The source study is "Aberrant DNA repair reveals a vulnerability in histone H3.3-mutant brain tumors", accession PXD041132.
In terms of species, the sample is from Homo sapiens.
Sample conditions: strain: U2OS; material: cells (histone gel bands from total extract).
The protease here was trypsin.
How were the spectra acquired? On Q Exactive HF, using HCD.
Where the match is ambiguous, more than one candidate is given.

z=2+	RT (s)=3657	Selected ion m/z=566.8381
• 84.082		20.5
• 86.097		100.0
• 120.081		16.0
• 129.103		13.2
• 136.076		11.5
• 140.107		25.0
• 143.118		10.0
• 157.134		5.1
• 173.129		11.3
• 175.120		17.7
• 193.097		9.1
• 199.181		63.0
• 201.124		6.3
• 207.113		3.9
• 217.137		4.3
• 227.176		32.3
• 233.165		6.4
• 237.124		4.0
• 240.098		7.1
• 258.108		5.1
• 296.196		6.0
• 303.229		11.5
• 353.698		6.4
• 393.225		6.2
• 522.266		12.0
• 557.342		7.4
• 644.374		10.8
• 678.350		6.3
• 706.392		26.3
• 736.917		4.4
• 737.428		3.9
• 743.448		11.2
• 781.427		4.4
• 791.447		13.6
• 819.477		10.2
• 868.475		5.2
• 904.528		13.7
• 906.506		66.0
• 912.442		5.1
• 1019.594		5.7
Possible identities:
1. LLSIK(+56.03)EAFR (90%)
Elemental formula: C53H89N13O14
Calculated mass: 1131.6652 Da
Cleavages seen: 7 of 8
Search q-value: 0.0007
Organism: Homo sapiens
Stretches of unproven order: A7-F8
What each peak is: 86.097: L/I immonium, 120.081: F immonium, 173.129: int(LS-28), 175.120: y(1), 199.181: a(2), 201.124: int(LS), 227.176: b(2), 296.196: b(3)-18, 353.698: y(5)(2+), 393.225: y(3), 522.266: y(4), 706.392: y(5), 819.477: y(6), 906.506: y(7), 1019.594: y(8)